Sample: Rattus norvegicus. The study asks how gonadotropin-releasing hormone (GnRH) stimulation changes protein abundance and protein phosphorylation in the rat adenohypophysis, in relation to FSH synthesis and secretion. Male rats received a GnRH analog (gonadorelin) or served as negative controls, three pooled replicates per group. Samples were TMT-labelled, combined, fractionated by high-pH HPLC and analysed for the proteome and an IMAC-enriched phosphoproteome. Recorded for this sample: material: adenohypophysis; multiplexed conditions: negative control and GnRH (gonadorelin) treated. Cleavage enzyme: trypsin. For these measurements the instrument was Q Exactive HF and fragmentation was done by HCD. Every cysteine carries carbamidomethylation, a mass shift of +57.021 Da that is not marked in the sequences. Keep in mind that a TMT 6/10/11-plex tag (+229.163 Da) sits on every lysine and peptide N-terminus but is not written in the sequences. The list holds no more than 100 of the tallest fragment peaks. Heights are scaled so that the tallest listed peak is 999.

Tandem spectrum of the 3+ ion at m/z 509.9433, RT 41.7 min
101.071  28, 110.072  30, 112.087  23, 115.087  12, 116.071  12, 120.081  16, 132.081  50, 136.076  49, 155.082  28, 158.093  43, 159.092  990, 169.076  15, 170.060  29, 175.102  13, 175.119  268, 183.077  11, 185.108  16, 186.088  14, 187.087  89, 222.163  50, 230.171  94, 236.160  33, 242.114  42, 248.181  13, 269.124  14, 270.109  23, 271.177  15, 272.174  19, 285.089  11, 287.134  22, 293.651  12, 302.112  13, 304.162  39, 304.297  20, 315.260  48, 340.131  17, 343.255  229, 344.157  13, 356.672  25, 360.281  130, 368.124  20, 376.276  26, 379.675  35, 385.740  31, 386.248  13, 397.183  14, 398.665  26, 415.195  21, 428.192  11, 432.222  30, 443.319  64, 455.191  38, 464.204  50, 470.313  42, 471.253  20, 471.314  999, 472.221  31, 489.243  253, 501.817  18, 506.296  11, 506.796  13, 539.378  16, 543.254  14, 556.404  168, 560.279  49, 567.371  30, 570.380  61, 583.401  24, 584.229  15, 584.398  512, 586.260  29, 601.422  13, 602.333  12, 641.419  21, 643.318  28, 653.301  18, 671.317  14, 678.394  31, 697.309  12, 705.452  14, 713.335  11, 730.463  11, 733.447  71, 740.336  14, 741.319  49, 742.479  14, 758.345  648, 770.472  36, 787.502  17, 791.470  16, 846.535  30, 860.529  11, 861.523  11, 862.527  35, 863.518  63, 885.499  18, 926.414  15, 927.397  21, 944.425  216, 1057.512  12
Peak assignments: 175.12 y1+; 304.16 y2+; 432.22 y3+; 489.24 y4+; 560.28 y5+; 643.32 y6+; 758.35 y7+; 379.68 y7++; 944.43 y8+; 1057.51 y9+; 343.26 b1+; 471.31 b2+; 584.40 b3+; 770.47 b4+; 885.50 b5+; 158.09 y1-NH3+; 287.13 y2-NH3+; 415.20 y3-NH3+; 472.22 y4-NH3+; 543.25 y5-NH3+; 740.34 y7-H2O+; 741.32 y7-NH3+; 926.41 y8-H2O+; 927.40 y8-NH3+; 464.20 y8-NH3++; 567.37 b3-NH3+; 315.26 a1+; 443.32 a2+; 556.40 a3+; 742.48 a4+; 155.08 T(-h2o)A internal; 186.09 GQ internal; 270.11 DT(-h2o)A internal; 302.11 WD internal; 101.07 imm Q; 112.09 imm R-NH3; 159.09 imm W; 230.17 whole tag
Proposed peptide: LQIWDT(-h2o)AGQER, 30% / LQLWDT(-h2o)AGQER, 30% / IQIWDT(-h2o)AGQER, 15% / IQLWDT(-h2o)AGQER, 15%